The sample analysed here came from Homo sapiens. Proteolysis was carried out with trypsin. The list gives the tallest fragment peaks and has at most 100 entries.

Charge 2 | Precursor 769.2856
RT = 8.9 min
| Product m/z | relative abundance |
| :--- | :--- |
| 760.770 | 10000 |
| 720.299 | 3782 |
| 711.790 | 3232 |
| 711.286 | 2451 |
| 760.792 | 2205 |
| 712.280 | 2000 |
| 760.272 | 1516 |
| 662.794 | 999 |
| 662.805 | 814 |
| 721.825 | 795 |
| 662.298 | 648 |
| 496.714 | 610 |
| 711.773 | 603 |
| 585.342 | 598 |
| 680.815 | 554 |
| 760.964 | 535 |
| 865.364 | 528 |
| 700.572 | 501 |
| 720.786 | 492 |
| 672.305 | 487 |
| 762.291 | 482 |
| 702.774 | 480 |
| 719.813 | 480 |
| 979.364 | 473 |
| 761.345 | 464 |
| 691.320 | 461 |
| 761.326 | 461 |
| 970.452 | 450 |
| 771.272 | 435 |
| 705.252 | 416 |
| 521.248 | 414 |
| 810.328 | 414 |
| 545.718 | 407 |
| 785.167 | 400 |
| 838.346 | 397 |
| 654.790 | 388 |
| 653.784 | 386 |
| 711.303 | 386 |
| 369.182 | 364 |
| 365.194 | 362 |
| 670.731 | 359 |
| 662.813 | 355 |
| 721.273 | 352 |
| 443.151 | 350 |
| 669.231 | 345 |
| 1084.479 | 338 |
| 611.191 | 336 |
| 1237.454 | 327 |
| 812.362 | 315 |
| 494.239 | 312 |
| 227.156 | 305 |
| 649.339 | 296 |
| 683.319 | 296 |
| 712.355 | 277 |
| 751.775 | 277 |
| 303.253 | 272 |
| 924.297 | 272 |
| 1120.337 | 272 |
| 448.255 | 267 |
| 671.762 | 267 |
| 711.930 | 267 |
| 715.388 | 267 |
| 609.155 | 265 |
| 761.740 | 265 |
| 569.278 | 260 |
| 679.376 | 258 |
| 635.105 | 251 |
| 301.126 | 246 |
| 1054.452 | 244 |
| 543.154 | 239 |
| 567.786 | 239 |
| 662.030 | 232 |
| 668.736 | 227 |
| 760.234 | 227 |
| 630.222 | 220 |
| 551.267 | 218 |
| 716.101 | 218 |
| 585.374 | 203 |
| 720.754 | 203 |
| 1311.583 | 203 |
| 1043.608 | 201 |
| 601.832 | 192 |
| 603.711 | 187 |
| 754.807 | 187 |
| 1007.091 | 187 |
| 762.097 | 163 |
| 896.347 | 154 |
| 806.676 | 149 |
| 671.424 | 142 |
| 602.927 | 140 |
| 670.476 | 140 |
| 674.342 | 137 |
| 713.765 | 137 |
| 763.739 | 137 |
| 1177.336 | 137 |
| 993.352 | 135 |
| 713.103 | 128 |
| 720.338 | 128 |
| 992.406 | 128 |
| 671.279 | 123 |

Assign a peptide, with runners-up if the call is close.
QGDEES[+79.9663]ENS[+79.9663]VKR
How sure: almost certain

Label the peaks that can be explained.
569.28 is y4; 683.32 is y5; 812.36 is y6; 979.36 is y7; 1237.45 is y9; 705.25 is y11^2; 551.27 is y4-18; 585.34 is y5-98; 720.30 is prec-98^2; 760.27 is prec-18^2; 760.77 is prec-17^2

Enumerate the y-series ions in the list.
y4, y5, y6, y7, y9 and y11.